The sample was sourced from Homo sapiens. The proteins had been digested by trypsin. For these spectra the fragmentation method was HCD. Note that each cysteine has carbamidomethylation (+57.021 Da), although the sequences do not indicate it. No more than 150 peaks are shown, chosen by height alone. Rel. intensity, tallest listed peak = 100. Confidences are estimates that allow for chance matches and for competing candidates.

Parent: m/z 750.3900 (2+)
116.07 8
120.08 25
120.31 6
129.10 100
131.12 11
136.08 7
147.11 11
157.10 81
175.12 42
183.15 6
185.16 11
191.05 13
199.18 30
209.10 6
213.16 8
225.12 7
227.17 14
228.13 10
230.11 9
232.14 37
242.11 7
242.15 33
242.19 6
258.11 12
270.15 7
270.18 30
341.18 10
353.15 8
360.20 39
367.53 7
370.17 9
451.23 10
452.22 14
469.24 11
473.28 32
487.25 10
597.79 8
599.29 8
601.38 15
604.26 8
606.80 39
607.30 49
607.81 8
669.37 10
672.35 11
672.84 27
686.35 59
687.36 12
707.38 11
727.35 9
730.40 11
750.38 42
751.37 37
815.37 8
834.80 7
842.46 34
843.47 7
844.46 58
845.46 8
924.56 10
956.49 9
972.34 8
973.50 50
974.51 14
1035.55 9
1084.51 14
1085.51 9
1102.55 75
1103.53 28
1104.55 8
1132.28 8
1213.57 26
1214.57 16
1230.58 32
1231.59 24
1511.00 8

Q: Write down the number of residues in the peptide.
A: Residue count: 12.

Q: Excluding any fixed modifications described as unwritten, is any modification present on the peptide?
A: Yes. Modification(s): carbamylation on the N-terminus.

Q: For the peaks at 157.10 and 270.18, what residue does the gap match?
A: With a residue mass of 113.08, leucine or isoleucine (L/I) matches the gap of 113.08.

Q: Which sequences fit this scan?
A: [+43.0058]-LLQEENEKLQGR [90%]

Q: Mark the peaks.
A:
m/z 129.10: a1
m/z 157.10: b1
m/z 1102.55: y9
m/z 844.46: y7
m/z 973.50: y8
m/z 607.30: y10-NH3^2+
m/z 175.12: y1
m/z 606.80: y10-H2O^2+
m/z 360.20: y3
m/z 232.14: y2
m/z 242.15: int(LQ)
m/z 473.28: y4
m/z 270.18: b2
m/z 1213.57: y10-NH3
m/z 1214.57: y10-NH3 isotope
m/z 601.38: y5
m/z 974.51: y8 isotope
m/z 258.11: int(QE)
m/z 672.35: y11^2+
m/z 487.25: y8^2+
m/z 230.11: int(QE-CO)
m/z 956.49: y8-NH3
m/z 845.46: y7 isotope
m/z 242.19: a2

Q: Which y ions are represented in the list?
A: y1, y2, y3, y4, y5, y7, y8, y9 and y11.